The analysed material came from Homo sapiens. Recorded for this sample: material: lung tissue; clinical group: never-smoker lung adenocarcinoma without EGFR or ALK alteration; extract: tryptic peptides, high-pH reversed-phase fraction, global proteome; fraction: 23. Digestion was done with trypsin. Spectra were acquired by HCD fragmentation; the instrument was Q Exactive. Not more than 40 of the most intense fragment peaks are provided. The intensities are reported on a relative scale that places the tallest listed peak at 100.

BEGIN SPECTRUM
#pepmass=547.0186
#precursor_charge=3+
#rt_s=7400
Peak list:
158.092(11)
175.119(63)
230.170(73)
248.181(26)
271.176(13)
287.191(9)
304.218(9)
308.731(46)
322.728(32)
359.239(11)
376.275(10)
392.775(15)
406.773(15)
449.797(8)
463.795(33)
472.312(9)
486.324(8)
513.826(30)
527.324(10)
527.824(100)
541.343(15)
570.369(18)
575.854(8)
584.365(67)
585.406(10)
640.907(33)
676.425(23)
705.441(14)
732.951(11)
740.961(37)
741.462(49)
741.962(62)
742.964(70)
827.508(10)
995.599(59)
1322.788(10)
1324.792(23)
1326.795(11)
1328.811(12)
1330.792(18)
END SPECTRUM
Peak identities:
m/z 158.092: y1-17
m/z 175.119: y1
m/z 230.170: whole tag
m/z 271.176: y2-17
m/z 287.191: b1
m/z 322.728: b2^2
m/z 359.239: y3
m/z 406.773: b4^2
m/z 463.795: b5^2
m/z 527.824: b6^2
m/z 541.343: parent-17^3
m/z 575.854: b7-17^2
m/z 584.365: b7^2
m/z 585.406: y5
m/z 640.907: b8^2
m/z 676.425: b9^2
m/z 827.508: y7
m/z 995.599: y9
Top hit: [TMT6plex]-GK[TMT6plex]PANQLLALR (confidence 99%)
Mods: a TMT 6/10/11-plex tag on the N-terminus and a TMT 6/10/11-plex tag on K2; Mass error: -0.4 ppm; Matched intensity: 54%; Bond coverage: 9 of 10; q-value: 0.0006; Protein match: Phospholipase A-2-activating protein (PLAA, Q9Y263); Protein's organism: Homo sapiens; Order taken from the database: P3-A4